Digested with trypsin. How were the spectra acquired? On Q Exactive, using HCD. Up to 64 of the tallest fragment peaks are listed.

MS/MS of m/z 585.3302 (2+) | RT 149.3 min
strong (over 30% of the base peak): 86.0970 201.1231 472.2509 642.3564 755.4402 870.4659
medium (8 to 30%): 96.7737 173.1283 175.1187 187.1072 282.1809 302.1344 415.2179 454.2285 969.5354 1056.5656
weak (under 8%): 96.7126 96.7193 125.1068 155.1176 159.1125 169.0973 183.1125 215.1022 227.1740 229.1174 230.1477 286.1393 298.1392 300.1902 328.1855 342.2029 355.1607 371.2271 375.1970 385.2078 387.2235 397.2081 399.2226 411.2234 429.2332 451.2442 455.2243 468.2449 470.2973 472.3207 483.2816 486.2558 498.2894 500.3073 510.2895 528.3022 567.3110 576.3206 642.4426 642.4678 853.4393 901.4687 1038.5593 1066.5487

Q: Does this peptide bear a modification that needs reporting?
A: No modification to report.

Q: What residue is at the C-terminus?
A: Residue: arginine (R).

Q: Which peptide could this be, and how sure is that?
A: LSVDLGLPAER [0.99]

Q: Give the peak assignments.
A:
86.0970 → imm. L/I
159.1125 → int(SV-CO)
169.0973 → int(PA)
173.1283 → a2
175.1187 → y1
183.1125 → b2-H2O
187.1072 → int(SV)
201.1231 → b2
215.1022 → int(VD)
229.1174 → int(DL)
282.1809 → b3-H2O
286.1393 → int(DLG)
298.1392 → int(PAE)
300.1902 → b3
302.1344 → int(SVD)
328.1855 → int(VDL)
375.1970 → y3
385.2078 → int(VDLG)
387.2235 → a4
397.2081 → b4-H2O
399.2226 → int(DLGL)
411.2234 → int(LPAE)
415.2179 → b4
455.2243 → y4-NH3
472.2509 → y4
500.3073 → a5
510.2895 → b5-H2O
528.3022 → b5
567.3110 → b6-H2O
576.3206 → prec-H2O++
642.3564 → y6
755.4402 → y7
853.4393 → y8-NH3
870.4659 → y8
969.5354 → y9
1038.5593 → y10-H2O
1056.5656 → y10

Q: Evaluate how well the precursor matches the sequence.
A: Expected m/z 585.3299; deviation +0.6 ppm.

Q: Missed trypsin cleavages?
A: No site was missed.

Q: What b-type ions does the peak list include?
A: b2, b3, b4 and b5.